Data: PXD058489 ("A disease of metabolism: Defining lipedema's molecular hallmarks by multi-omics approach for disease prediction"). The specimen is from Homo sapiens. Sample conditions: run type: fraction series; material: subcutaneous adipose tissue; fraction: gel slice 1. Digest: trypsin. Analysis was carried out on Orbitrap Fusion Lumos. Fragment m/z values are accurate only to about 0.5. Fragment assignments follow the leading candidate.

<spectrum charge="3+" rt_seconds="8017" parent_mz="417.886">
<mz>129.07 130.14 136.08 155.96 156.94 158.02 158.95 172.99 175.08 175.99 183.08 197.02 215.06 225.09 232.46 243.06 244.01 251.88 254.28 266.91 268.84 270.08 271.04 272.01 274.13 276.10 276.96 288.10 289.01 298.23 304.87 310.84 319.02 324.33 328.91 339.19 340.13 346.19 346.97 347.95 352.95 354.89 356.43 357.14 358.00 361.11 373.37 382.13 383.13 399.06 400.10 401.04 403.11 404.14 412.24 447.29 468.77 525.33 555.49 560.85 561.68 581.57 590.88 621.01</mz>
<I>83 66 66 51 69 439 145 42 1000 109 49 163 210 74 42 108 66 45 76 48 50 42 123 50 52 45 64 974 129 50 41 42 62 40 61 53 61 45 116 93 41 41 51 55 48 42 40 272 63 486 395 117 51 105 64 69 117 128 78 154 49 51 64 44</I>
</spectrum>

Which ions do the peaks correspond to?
{"175.08": "y1 +R", "129.07": "b2 +AG", "215.06": "b5(2+) +VVT", "158.02": "y1-17", "288.10": "y2 or b6(2+)", "136.08": "imm Y"}

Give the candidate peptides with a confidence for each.
AGVVTM[+15.9949]PEYLR [99%]

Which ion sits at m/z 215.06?
m/z 215.06 is labelled b5(2+), which refers to the first 5 residues (AGVVT), charge 2+.

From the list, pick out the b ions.
b2 and b5.

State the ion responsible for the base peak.
The ion y1 gives the peak at m/z 175.08; it corresponds to the last residue (R), charge 1+.